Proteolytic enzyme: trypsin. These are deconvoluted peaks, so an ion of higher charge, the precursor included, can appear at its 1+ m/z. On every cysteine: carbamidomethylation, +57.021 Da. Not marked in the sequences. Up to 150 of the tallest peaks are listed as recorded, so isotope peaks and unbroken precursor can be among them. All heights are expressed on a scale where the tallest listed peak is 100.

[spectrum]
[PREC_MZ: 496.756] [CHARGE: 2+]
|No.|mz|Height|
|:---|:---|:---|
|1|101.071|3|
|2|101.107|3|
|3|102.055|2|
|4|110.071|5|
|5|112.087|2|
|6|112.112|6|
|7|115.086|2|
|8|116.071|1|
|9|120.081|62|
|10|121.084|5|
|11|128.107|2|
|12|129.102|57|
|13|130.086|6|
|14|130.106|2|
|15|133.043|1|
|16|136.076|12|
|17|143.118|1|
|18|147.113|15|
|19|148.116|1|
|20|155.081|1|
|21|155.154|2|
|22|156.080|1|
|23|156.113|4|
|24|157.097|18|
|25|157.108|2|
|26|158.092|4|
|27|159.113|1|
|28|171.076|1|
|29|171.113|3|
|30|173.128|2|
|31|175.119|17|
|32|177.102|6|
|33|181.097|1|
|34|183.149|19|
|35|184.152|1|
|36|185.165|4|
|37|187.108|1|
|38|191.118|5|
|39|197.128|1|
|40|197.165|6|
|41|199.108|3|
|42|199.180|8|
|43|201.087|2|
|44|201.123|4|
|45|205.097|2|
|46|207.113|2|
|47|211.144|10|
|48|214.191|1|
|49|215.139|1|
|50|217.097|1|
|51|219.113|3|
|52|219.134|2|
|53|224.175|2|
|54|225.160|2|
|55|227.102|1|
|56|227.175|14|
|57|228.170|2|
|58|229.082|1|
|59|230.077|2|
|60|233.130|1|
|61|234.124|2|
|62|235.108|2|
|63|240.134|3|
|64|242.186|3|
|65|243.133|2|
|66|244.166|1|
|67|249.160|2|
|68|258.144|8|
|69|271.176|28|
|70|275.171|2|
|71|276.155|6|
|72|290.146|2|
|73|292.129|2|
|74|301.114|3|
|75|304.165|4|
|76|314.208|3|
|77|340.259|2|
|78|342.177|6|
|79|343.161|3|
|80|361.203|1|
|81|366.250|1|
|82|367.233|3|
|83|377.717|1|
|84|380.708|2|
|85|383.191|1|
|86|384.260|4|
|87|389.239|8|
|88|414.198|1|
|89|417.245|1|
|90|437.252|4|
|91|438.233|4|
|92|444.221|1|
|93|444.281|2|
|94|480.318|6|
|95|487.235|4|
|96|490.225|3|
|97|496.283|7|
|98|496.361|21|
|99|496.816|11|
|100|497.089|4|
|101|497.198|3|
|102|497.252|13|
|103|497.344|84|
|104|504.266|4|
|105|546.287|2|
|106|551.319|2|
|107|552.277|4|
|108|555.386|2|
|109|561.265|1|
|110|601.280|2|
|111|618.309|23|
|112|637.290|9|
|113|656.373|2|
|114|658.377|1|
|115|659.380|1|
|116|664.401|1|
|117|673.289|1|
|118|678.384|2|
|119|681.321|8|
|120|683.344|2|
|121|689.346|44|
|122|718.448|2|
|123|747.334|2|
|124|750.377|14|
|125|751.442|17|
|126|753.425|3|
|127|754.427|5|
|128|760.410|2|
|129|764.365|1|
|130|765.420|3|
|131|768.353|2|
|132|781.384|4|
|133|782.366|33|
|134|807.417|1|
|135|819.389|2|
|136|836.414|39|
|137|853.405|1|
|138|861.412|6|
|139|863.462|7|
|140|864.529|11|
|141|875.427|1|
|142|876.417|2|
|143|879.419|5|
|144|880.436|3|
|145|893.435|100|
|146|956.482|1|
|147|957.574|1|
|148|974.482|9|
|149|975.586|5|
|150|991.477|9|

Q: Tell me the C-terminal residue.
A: Lysine (K).

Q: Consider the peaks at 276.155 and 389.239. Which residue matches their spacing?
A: Measured gap 113.084 versus residue mass 113.084: a match to leucine or isoleucine (L/I).

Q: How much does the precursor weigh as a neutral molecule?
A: M = (m/z − 1.00728) × 2 = 991.497 Da.

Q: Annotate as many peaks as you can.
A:
893.44: y(8)
120.08: imm(F)
129.10: a(2)
689.35: y(6)
836.41: y(7)
618.31: y(5)
157.10: b(2)
147.11: y(1)
389.24: y(3)
258.14: y(2)-H2O
276.16: y(2)
130.09: y(1)-NH3
177.10: int. GF-CO
191.12: int. FA-CO
121.08: imm(F) isotope
304.17: b(3)
504.27: y(4)
487.24: y(4)-NH3
101.11: imm(K)
219.11: int. FA
301.11: int. AND
343.16: int. NDL
205.10: int. GF
130.11: a(2) isotope
230.08: int. ND
102.06: imm(E)
601.28: y(5)-NH3
243.13: int. LE
876.42: y(8)-NH3
819.39: y(7)-NH3
875.43: y(8)-H2O
215.14: int. LE-CO
414.20: int. ANDL
148.12: y(1) isotope

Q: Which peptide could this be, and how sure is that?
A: VGFANDLEK - near certain

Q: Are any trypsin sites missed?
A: No.

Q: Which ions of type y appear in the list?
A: y1, y2, y3, y4, y5, y6, y7 and y8.

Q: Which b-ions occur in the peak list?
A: b2 and b3.

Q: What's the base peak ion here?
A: m/z 893.435 represents y(8), namely the last 8 residues (GFANDLEK), charge 1+.